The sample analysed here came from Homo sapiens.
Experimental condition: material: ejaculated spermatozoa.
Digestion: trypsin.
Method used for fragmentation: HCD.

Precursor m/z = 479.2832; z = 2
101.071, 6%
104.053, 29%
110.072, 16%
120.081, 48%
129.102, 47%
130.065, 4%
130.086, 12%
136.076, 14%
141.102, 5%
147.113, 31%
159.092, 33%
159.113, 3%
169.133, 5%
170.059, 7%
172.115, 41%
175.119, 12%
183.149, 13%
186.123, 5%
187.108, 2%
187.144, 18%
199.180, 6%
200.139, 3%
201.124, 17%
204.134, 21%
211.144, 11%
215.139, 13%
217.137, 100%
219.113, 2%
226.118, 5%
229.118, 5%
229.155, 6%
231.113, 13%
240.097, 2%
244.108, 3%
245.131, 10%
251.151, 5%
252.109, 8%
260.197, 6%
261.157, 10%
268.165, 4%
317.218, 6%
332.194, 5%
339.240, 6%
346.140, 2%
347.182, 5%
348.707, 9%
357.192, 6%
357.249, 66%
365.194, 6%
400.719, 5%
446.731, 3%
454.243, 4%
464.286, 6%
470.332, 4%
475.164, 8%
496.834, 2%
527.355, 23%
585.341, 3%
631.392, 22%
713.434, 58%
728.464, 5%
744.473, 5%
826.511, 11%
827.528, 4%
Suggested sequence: MLWGLPLK, probability 99%
Molecular formula: C47H76N10O9S
Bonds covered: 7 of 7
From protein: Spermatogenesis-associated protein 31D1 (SPATA31D1, Q6ZQQ2)
Residues: 914-921
Measured neutral mass: 956.552 Da
Stretches of unproven order: none
Fragment matches:
101.071, 6% = none
104.053, 29% = Imm-M
110.072, 16% = none
120.081, 48% = none
129.102, 47% = y1-H2O
130.065, 4% = none
130.086, 12% = y1-NH3
136.076, 14% = none
141.102, 5% = none
147.113, 31% = y1
159.092, 33% = Imm-W
159.113, 3% = none
169.133, 5% = none
170.059, 7% = none
172.115, 41% = none
175.119, 12% = none
183.149, 13% = int. LP-CO
186.123, 5% = none
187.108, 2% = none
187.144, 18% = none
199.180, 6% = none
200.139, 3% = none
201.124, 17% = none
204.134, 21% = none
211.144, 11% = int. LP
215.139, 13% = none
217.137, 100% = a2
219.113, 2% = none
226.118, 5% = none
229.118, 5% = none
229.155, 6% = none
231.113, 13% = none
240.097, 2% = none
244.108, 3% = int. WG
245.131, 10% = b2
251.151, 5% = none
252.109, 8% = none
260.197, 6% = y2
261.157, 10% = none
268.165, 4% = int. GLP
317.218, 6% = none
332.194, 5% = none
339.240, 6% = y3-H2O
346.140, 2% = none
347.182, 5% = none
348.707, 9% = y6-NH3^2
357.192, 6% = int. LWG
357.249, 66% = y3
365.194, 6% = none
400.719, 5% = none
446.731, 3% = none
454.243, 4% = int. WGLP
464.286, 6% = none
470.332, 4% = y4
475.164, 8% = none
496.834, 2% = none
527.355, 23% = y5
585.341, 3% = none
631.392, 22% = none
713.434, 58% = y6
728.464, 5% = none
744.473, 5% = none
826.511, 11% = y7
827.528, 4% = none